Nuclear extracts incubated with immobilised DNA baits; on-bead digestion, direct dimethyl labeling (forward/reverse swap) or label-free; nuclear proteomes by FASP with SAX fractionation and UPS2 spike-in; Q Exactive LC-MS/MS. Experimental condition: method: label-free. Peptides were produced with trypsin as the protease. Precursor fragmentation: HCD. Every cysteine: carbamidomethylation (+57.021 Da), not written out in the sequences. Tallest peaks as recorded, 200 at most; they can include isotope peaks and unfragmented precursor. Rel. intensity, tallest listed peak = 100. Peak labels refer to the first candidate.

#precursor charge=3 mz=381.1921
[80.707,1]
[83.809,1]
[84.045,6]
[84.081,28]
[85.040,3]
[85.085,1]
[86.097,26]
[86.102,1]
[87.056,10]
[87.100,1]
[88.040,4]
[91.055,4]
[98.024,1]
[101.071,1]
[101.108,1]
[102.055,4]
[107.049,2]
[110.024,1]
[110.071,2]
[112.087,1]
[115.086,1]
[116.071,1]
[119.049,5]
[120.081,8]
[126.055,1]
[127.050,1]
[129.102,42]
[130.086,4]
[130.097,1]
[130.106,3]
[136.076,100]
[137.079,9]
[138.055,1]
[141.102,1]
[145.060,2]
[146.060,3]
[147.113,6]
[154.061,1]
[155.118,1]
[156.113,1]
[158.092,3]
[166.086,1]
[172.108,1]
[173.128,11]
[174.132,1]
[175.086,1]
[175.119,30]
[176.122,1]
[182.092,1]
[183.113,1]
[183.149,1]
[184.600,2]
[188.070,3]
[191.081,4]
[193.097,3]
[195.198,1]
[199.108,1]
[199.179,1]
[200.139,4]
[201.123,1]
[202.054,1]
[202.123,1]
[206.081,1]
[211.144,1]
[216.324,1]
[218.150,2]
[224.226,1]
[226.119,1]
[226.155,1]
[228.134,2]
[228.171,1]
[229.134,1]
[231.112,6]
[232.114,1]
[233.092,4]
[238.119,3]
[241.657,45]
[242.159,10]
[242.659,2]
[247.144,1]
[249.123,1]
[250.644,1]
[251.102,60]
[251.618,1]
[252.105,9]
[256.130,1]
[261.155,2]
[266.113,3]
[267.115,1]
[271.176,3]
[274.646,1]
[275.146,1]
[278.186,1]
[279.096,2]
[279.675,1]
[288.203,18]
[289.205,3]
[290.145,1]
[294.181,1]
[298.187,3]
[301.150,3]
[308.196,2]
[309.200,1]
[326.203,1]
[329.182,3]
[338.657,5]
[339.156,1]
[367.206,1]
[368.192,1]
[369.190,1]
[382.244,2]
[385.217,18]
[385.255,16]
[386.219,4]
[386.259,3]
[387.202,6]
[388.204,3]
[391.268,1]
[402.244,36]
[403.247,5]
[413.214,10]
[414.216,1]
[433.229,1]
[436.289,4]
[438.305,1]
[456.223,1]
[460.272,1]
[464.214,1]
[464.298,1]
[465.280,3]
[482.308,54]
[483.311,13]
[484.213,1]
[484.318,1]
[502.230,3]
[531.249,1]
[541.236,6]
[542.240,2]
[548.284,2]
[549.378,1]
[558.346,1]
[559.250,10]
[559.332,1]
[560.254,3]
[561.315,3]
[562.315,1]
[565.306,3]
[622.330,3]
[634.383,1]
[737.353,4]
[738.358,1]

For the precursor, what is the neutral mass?
M = (m/z − 1.00728) × 3 = 1140.554 Da.

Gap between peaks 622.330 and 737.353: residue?
The step is 115.023; asparagine (N) with deamidation has residue mass 115.027 and matches it.

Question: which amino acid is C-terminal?
Arginine (R).

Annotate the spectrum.
175.119 = y1 +R, 288.203 = y2 +L, 402.244 = y3 +N, 565.306 = y4 +Y, 622.330 = y5 +G, 737.353 = y6 +N[Deamidated], 433.229 = y7^2 +K, 158.092 = y1-17, 271.176 = y2-17, 385.217 = y3-17, 548.284 = y4-17, 274.646 = y4-17^2, 387.202 = b3-18, 502.230 = b4-18, 251.618 = b4-18^2, 559.250 = b5-18, 102.055 = a1, 249.123 = a2, 200.139 = int(NL-28), 228.134 = int(NL), 301.150 = int(KN[Deamidated]G), 464.214 = int(KN[Deamidated]GY), 84.045 = imm E-18, 84.081 = imm K-17, 86.097 = imm L/I, 87.056 = imm N, 101.108 = imm K, 112.087 = imm R-17, 120.081 = imm F, 136.076 = imm Y, 85.085 = imm K-17+i, 87.100 = imm L/I+i, 137.079 = imm Y+i, 176.122 = y1+i, 275.146 = y4-17^2+i, 289.205 = y2+i, 386.219 = y3-17+i, 388.204 = b3-18+i, 403.247 = y3+i, 560.254 = b5-18+i, 738.358 = y6+i

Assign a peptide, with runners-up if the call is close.
EFKN[Deamidated]GYNLR, secure, 99%

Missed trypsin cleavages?
1 missed, following K3.